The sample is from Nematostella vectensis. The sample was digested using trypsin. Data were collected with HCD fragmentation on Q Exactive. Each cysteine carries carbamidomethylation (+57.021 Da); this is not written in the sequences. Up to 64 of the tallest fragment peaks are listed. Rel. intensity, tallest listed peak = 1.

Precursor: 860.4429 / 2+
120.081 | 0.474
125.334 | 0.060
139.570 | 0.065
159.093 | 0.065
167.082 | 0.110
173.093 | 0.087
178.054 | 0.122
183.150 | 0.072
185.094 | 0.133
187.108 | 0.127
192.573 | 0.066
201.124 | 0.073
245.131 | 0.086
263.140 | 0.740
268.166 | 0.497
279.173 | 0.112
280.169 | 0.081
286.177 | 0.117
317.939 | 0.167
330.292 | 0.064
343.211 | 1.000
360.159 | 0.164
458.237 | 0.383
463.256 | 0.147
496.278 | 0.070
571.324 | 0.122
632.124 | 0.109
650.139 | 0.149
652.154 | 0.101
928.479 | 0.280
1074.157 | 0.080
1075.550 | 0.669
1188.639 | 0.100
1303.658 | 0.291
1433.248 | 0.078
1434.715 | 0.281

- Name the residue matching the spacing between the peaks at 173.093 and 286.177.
  Peak-to-peak difference 113.084; matches leucine or isoleucine (L/I), residue mass 113.084.

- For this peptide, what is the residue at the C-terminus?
  The residue is arginine (R).

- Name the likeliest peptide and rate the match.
  ATLMDIFDELLDPAR - 0.99

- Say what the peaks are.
  y3 = 343.211, y9 = 1075.550, b3-H2O = 268.166, Imm-F = 120.081, y4 = 458.237, y11 = 1303.658, y12 = 1434.715, y8 = 928.479, internal LMD = 360.159, y5 = 571.324, b3 = 286.177, y10 = 1188.639, b2 = 173.093, internal LM = 245.131

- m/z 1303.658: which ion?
  It is y11 at m/z 1303.658: the last 11 residues (DIFDELLDPAR), charge 1+.

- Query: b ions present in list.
  b2 and b3.

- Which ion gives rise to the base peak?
  What appears at m/z 343.211 is y3, namely the last 3 residues (PAR), charge 1+.